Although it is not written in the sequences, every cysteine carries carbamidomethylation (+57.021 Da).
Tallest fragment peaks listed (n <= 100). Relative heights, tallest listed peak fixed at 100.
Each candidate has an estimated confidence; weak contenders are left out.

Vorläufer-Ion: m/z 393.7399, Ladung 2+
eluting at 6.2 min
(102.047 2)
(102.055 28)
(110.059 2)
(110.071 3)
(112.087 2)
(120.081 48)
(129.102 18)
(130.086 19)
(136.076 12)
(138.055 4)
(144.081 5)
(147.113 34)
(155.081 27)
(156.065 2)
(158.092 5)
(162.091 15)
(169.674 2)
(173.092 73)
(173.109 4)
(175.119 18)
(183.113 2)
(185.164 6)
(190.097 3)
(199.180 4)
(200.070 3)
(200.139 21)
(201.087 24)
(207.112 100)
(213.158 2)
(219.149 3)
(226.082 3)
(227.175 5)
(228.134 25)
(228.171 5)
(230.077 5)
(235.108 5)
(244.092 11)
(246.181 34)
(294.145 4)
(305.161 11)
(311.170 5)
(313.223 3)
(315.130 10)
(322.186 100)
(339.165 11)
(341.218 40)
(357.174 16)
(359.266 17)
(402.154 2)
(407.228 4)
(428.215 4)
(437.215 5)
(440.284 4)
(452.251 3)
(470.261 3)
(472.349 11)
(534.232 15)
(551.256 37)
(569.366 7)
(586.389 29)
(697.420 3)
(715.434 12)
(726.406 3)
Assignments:
147.113: y1
246.181: y2
359.266: y3
472.349: y4
586.389: y5
715.434: y6
201.087: b2
315.130: b3
428.215: b4
129.102: y1-18
130.086: y1-17
228.171: y2-18
569.366: y5-17
697.420: y6-18
173.092: a2
339.165: internal-ENL-18
341.218: internal-NLL
357.174: internal-ENL
440.284: internal-NLLV
470.261: internal-ENLL
102.055: imm E
Shortlist:
- AENLLVK - high, 99%
Elemental formula: C35H63N9O11 | Calculated mass: 785.4647 Da | Backbone bonds with an ion: 6 of 6 | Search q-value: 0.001 | Neutral mass: 785.465 Da

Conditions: Enzyme: trypsin. The experiment used Orbitrap Fusion Lumos as its mass spectrometer.